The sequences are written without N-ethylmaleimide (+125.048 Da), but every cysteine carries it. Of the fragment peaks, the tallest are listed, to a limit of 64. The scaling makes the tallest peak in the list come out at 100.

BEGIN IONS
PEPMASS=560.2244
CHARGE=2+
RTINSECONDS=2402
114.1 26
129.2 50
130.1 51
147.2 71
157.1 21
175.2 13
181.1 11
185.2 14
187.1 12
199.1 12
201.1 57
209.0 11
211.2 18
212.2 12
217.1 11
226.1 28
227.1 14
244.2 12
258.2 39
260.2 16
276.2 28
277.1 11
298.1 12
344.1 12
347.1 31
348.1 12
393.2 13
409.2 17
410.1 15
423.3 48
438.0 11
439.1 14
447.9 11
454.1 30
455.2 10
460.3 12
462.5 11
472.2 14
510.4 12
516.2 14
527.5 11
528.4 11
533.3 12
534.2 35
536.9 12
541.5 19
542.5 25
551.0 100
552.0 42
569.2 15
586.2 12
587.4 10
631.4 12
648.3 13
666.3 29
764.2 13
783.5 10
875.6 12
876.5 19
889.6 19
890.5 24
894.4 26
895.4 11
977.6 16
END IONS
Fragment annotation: {"147.2": "y1", "276.2": "y2", "423.3": "y3", "666.3": "y5", "894.4": "y6", "447.9": "y6++", "226.1": "b2", "454.1": "b3", "569.2": "b4", "129.2": "y1-H2O", "130.1": "y1-NH3", "258.2": "y2-H2O", "533.3": "y4-H2O", "534.2": "y4-NH3", "648.3": "y5-H2O", "209.0": "b2-NH3", "551.0": "prec-H2O++", "455.2": "b3 13C", "895.4": "y6 13C"}
Best candidate: (pyro)-QNCDQFEK
How sure: 99%
Alternative assignments: nothing close
Elemental formula: C47H66N12O18S
Calculated monoisotopic mass: 1118.4339 Da
Error: +0.3 ppm
Protein match: Albumin (ALB, P02769)
Observed mass: 1118.434 Da

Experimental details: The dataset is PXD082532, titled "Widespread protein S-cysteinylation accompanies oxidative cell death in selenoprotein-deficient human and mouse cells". Species listed for the study: Homo sapiens and Mus musculus. Recorded for this sample: extract: in-gel tryptic digest. Proteolytic enzyme: trypsin. Setup: Orbitrap Fusion Lumos, HCD. MS2 resolution: low (0.5 m/z tolerance).